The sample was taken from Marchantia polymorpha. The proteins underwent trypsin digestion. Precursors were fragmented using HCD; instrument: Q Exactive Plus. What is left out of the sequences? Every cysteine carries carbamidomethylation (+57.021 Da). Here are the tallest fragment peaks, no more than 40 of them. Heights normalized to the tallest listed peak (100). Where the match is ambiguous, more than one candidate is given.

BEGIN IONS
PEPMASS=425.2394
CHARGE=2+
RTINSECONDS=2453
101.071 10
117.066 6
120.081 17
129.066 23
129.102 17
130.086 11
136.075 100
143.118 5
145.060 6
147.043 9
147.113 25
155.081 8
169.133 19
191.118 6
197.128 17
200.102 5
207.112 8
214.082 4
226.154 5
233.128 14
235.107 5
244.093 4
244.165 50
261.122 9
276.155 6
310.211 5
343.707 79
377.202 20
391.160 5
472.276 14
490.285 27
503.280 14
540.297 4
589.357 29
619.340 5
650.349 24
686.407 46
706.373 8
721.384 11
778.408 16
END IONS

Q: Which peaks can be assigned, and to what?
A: 136.075: imm. Y, 343.707: y6++, 686.407: y6, 589.357: y5, 490.285: y4, 147.113: y1, 377.202: y3, 169.133: internal PV-CO, 197.128: internal PV, 129.102: y1-H2O, 233.128: a2, 472.276: y4-H2O, 130.086: y1-NH3, 261.122: b2, 276.155: y2, 310.211: internal PVL, 540.297: internal PVLTE

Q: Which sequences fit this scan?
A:
1. YPVLTEK, very strong, 99%

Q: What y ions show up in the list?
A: y1, y2, y3, y4, y5 and y6.

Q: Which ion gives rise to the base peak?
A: Peak m/z 136.075 -> imm. Y: the immonium ion of tyrosine.

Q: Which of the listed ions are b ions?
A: b2.

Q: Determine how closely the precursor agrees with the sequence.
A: Theoretical m/z 425.2395; mass error -0.1 ppm.